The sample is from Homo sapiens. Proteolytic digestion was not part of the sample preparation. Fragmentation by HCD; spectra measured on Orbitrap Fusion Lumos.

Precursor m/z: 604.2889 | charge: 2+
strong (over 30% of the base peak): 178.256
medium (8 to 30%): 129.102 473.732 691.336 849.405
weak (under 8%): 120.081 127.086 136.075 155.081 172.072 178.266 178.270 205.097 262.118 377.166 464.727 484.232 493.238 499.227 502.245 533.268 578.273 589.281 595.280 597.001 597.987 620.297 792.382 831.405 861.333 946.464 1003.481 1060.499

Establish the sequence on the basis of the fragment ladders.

The precursor at m/z 604.2889, charge 2+, has a neutral mass of 1206.563 Da.

In the y series, reading runs from the C-terminus and begins at water plus a proton (19.018):
y? 377.166: +358.148 = residues left unassigned
y? 533.268: +156.102 = R
y? 620.297: +87.029 = S
y? 691.336: +71.039 = A
y? 792.382: +101.046 = T
y? 849.405: +57.023 = G
y? 946.464: +97.059 = P
y? 1003.481: +57.017 = G
y? 1060.499: +57.018 = G
The last y ion falls 147.07 short of MH+, which corresponds to F

Here is the b series, read from the N-terminus and starting from a proton (1.007):
b2 205.097: +204.090 = a gap (could be F + G, in either order)
b3 262.118: +57.021 = G
b? 831.405: +569.287 = residues left unassigned
From: last b ion; to: whole peptide (MH+ - H2O); difference: 358.15 = residues left unassigned

These singly charged ions give only part of the sequence: FGGPGTASR<358.148>.

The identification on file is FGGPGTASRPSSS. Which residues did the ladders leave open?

358.148 = PSSS (calculated 358.149)
Calculated mass 1206.563 Da; observed 1206.563 Da.

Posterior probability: 0.99
Peak assignments: 377.17: y_4, 533.27: y_5, 620.30: y_6, 691.34: y_7, 792.38: y_8, 849.41: y_9, 946.46: y_10, 473.73: y_10^2+, 1003.48: y_11, 502.25: y_11^2+, 1060.50: y_12, 205.10: b_2, 262.12: b_3, 831.41: b_9, 493.24: y_11-H2O^2+, 499.23: b_6-H2O, 595.28: parent-H2O^2+, 127.09: int(GP-CO), 155.08: int(GP), 120.08: imm. F